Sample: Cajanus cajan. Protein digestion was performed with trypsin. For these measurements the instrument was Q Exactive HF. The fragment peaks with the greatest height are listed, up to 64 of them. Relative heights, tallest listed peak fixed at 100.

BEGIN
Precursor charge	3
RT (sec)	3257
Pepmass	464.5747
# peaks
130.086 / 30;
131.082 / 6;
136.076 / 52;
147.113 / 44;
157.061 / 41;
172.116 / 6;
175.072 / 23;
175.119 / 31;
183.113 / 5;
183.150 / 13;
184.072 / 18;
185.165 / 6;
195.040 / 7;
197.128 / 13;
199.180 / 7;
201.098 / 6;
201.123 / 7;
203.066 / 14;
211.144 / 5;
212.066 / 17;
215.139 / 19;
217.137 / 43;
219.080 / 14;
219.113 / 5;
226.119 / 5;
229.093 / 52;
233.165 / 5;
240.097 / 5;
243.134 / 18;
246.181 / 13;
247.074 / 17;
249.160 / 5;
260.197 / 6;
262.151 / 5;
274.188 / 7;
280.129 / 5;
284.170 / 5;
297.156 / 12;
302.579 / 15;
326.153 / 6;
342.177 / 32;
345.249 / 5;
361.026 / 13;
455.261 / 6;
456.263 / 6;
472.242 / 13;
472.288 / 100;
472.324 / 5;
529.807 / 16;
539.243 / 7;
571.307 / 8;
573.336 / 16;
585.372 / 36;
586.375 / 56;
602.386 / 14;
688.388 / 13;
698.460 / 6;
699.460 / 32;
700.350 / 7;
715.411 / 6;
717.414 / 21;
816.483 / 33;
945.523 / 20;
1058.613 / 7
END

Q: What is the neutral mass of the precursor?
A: 1390.702 Da [(m/z − 1.00728) × 3].

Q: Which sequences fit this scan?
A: SDMLEVDKEVVK (99%)

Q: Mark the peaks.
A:
130.086 y1-NH3
147.113 y1
175.072 a2
203.066 b2
246.181 y2
345.249 y3
472.242 internal EVDK
529.807 y9 2+
602.386 y5
717.414 y6
816.483 y7
945.523 y8
1058.613 y9
Another precursor seems to contribute: NNIIPISR, charge 2, m/z 463.77; its peaks: y1 175.119, b2 229.093, y2 262.151, b3 342.177, b4 455.261, y4 472.288, y5 585.372, y6 698.460